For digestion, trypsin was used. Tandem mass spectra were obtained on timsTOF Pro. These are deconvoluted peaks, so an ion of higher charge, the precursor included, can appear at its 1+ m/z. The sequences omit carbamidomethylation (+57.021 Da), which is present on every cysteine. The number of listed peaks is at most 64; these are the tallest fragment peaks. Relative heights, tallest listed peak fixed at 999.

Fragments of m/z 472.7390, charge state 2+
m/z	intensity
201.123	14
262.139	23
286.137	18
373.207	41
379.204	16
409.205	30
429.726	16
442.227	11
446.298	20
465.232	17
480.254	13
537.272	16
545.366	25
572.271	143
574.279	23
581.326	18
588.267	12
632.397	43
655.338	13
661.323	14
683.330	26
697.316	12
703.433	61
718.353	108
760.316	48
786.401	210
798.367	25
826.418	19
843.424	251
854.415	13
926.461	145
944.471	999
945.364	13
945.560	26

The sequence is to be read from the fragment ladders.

Converting the precursor at m/z 472.7390 (2+) to neutral mass gives 943.463 Da.

Beginning at water plus a proton (19.018), read the y ions from the C-terminus:
y2 262.139: +243.121 = tentatively D + K, or R + S, order unknown
y3 409.205: +147.066 = F
y4 572.271: +163.066 = Y
y? 786.401: +214.130 = tentatively L/I + T, order unknown
y? 843.424: +57.023 = G
Between the last y ion and the whole peptide (MH+): 101.05 = T

Starting from a proton (1.007), the b series reads from the N-terminus:
b? 373.207: +372.200 = residues left unassigned
b? 683.330: +310.123 = tentatively F + Y, order unknown
b? 798.367: +115.037 = D
Delta mass, final b ion to full peptide (MH+ minus water): 128.09 = K

Putting the steps together: TG[214.130]YFDK. This is not a full sequence.

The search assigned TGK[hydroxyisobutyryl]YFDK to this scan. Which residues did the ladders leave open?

214.130: K[hydroxyisobutyryl], 214.132 by calculation
Peptide mass: 943.465 Da (calculated).

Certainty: 90%
Assignments:
y2: 262.139
y3: 409.205
y4: 572.271
y5: 786.401
y6: 843.424
b3: 373.207
b5: 683.330
b6: 798.367
precursor: 944.471